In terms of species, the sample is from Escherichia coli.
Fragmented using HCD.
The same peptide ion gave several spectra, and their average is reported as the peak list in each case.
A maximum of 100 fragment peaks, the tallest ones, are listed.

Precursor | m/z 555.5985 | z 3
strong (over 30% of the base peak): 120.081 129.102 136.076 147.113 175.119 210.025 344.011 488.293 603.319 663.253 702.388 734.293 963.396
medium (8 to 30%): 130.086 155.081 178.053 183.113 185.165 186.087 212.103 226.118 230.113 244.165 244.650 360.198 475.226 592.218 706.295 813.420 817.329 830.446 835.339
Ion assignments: 147.11 y1; 488.29 y4; 244.65 y4²⁺; 603.32 y5; 702.39 y6; 830.45 y7; 592.22 b4; 663.25 b5; 734.29 b6; 835.34 b7; 963.40 b8; 129.10 y1-H2O; 130.09 y1-NH3; 813.42 y7-NH3; 817.33 b7-H2O; 706.30 a6; 186.09 internal GQ; 212.10 internal TQ-H2O; 230.11 internal TQ; 136.08 imm Y
Sequences that fit:
- C(pyrocam)REYAATQVDGQRK (prob. 99%)
Monoisotopic mass: 1663.7737 Da; Bond coverage: 8 of 13; Source protein: Isoleucine--tRNA ligase (ileS, P00956)